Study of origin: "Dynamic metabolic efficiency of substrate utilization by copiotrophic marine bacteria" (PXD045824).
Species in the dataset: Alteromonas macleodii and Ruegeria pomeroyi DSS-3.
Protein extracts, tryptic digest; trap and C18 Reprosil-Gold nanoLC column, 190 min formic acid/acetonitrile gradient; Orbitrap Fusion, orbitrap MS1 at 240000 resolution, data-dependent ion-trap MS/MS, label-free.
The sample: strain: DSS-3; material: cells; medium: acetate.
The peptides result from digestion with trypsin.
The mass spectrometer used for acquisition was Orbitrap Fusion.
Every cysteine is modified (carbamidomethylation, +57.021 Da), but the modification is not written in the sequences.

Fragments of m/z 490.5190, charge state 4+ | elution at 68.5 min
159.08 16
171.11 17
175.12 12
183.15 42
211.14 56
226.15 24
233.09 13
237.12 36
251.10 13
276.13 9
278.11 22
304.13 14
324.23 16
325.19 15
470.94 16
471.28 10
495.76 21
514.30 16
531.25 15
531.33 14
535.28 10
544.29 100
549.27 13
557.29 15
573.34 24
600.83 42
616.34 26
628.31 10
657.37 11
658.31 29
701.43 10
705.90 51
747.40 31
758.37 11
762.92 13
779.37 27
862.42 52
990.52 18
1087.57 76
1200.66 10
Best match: LGTYNPLLPKDSEERVK
Assignment confidence: 0.99
Modified residues: none
Theoretical neutral mass: 1958.0473 Da
Precursor mass error: -0.2 ppm
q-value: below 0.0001
From protein: Small ribosomal subunit protein bS16 (rpsP, Q5LNF2)
Location: 37-53
Taxon: Ruegeria pomeroyi
Neutral mass: 1958.047 Da
Peak annotations: {"int GT": 159.08, "b2+": 171.11, "int PL-CO": 183.15, "int PL": 211.14, "int PK": 226.15, "int YN": 278.11, "int PLL": 324.23, "int NPL": 325.19, "y12+++": 470.94, "y8++": 495.76, "y4-NH3+": 514.30, "b5-H2O+": 531.25, "y4+": 531.33, "y9-H2O++": 535.28, "y9++": 544.29, "b5+": 549.27, "y10++": 600.83, "b6-H2O+": 628.31, "y11++": 657.37, "y12++": 705.90, "y6+": 747.40, "y13++": 762.92, "y7+": 862.42, "y8+": 990.52, "y9+": 1087.57, "y10+": 1200.66}